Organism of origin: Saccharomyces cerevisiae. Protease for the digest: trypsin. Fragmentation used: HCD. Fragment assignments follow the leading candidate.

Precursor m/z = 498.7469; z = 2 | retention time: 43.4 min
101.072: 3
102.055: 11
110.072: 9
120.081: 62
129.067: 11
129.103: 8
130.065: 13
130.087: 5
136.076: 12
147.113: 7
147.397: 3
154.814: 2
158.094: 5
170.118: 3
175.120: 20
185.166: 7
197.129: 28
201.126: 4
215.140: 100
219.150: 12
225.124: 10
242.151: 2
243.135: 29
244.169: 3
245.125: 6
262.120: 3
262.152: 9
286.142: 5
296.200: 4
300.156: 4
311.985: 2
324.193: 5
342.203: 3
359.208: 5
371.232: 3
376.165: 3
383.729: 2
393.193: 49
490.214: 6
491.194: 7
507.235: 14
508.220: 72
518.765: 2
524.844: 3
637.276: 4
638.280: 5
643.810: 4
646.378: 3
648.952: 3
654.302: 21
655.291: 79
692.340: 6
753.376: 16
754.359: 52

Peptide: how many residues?
Length: 8 residues.

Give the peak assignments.
y1 175.120, y2 262.152, y3 393.193, y4 508.220, y5 655.291, y6 754.359, b2 243.135, b3 342.203, y1-NH3 158.094, y2-NH3 245.125, y3-NH3 376.165, y4-H2O 490.214, y4-NH3 491.194, y5-H2O 637.276, b2-H2O 225.124, b3-H2O 324.193, a1 102.055, a2 215.140, imm F 120.081

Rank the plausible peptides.
EIVFN[+0.9840]MSR (almost certain, 99%)

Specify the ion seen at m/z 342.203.
The peak at m/z 342.203 is b3: the first 3 residues (EIV), charge 1+.